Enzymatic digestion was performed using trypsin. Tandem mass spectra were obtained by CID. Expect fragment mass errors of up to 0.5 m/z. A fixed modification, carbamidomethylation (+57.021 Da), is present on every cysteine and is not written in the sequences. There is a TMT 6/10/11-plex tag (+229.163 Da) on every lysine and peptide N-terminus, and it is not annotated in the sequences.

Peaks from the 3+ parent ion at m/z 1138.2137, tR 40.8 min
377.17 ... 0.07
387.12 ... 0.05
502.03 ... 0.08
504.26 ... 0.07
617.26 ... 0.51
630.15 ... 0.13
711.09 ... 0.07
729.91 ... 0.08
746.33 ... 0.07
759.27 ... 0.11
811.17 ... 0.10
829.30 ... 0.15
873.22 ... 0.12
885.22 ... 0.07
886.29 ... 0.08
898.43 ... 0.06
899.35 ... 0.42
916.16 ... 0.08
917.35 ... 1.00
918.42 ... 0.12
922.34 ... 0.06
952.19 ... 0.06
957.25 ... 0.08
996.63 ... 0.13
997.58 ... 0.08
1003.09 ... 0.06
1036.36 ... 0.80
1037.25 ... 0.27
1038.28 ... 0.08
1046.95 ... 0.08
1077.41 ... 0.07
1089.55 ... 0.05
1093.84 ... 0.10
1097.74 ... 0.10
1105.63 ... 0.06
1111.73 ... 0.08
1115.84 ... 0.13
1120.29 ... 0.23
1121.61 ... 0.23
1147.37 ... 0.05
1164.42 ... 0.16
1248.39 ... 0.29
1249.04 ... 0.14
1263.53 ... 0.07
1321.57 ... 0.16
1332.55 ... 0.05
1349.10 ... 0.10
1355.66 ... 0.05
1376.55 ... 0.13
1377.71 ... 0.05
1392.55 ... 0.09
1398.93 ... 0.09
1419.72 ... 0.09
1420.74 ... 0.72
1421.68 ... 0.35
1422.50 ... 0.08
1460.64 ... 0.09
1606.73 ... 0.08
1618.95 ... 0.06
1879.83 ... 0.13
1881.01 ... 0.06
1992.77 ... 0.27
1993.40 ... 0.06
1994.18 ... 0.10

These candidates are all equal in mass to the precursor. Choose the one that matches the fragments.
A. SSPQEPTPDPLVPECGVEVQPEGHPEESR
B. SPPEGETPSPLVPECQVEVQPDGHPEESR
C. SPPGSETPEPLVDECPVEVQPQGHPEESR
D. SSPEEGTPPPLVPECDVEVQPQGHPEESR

It's D: SSPEEGTPPPLVPECDVEVQPQGHPEESR. b and y ions matched to peaks: 5 for A, 10 for B, 15 for C and 19 for D.

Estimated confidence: 99%
Assigned peaks: 617.26 (y5); 811.17 (y7); 1036.36 (y9); 1164.42 (y10); 1263.53 (y11); 1392.55 (y12); 746.33 (y13++); 1606.73 (y14); 1992.77 (y17); 1046.95 (y18++); 1248.39 (y22++); 630.15 (b4); 759.27 (b5); 917.35 (b7); 1321.57 (b11); 1420.74 (b12); 1398.93 (b24++); 922.34 (y8-NH3); 1147.37 (y10-NH3); 1093.84 (y19-H2O++); 387.12 (b2-NH3); 899.35 (b7-H2O); 918.42 (b7 M+1); 1037.25 (y9 M+1); 1421.68 (b12 M+1)